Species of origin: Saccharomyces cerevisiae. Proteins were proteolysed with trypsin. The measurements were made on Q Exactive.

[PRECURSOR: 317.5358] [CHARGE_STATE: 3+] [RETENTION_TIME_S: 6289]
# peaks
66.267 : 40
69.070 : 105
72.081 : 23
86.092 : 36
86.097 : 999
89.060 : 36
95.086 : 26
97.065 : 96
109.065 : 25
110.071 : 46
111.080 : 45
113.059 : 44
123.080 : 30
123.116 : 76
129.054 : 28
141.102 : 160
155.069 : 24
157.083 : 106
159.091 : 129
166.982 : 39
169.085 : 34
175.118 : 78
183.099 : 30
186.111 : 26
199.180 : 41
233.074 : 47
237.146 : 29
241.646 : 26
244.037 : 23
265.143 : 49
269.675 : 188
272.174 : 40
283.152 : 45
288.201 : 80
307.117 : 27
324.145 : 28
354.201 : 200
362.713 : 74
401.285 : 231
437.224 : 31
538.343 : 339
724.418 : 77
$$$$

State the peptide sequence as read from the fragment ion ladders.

The precursor m/z of 317.5358 at charge 3+ translates to a neutral mass of 949.586 Da.

From a start of water plus a proton (19.018), the y ions read from the C-terminal end:
y1 175.118: +156.100 = R
y2 288.201: +113.083 = L/I
y3 401.285: +113.084 = L/I
y4 538.343: +137.058 = H
y5 724.418: +186.075 = W
Subtracting the last y ion from MH+: 226.17 = possibly L/I + L/I

From these steps alone: [gap 226.17]WHLLR. Leu and Ile weigh the same, so both are written L.

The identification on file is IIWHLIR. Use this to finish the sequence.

226.17 = II (calculated 226.168)
Whole peptide: calculated 949.586 Da, measured 949.586.

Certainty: firm, 99%
Marked peaks:
immonium L/I 86.097
immonium H 110.071
immonium W 159.091
y1 175.118
a2 199.180
y4(2+) 269.675
y2 288.201
internal WH 324.145
y5-NH3(2+) 354.201
y5(2+) 362.713
y3 401.285
internal IWH 437.224
y4 538.343
y5 724.418